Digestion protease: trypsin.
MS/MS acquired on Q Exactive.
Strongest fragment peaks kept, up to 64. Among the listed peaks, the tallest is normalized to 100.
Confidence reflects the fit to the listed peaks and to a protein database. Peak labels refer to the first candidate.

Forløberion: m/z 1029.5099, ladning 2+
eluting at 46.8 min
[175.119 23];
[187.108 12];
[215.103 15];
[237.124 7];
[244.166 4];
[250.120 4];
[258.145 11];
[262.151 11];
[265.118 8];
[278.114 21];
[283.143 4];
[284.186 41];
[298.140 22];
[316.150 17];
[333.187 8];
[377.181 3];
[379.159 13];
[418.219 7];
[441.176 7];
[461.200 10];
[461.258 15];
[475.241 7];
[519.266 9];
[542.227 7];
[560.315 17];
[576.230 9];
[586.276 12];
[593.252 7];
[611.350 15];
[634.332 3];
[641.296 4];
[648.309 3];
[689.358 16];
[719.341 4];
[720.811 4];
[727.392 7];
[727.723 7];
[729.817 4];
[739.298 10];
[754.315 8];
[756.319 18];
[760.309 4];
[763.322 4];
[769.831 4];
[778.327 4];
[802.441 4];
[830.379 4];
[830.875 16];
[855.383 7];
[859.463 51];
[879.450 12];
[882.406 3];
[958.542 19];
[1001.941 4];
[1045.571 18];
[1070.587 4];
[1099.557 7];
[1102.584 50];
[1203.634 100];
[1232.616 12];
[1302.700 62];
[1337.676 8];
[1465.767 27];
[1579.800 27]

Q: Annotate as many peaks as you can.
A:
- 175.119: y1
- 187.108: a2
- 215.103: b2
- 237.124: internal TY-CO
- 250.120: internal YN-CO
- 258.145: internal VTG
- 262.151: y2
- 265.118: internal TY
- 278.114: internal YN
- 298.140: b3-H2O
- 316.150: b3
- 333.187: y3
- 377.181: internal NYV
- 379.159: internal TYN
- 441.176: internal YNY
- 461.200: b4-H2O
- 542.227: internal TYNY
- 560.315: y6
- 576.230: b5-NH3
- 593.252: b5
- 689.358: y7
- 739.298: b6-NH3
- 756.319: b6
- 802.441: y8
- 855.383: b7
- 859.463: y9
- 1045.571: y11
- 1102.584: y12
- 1203.634: y13
- 1302.700: y14
- 1465.767: y15
- 1579.800: y16

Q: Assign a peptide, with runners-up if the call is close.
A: DVTYNYVTGSVGLEVGAASR (99%)

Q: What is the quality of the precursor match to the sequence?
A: By calculation the m/z is 1029.5106, which means an error of -0.6 ppm.

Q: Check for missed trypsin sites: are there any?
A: Missed sites: 0.

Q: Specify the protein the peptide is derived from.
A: Outer membrane protein beta-barrel domain-containing protein (MXAN_6366, Q1CYN3), residues 134 to 153.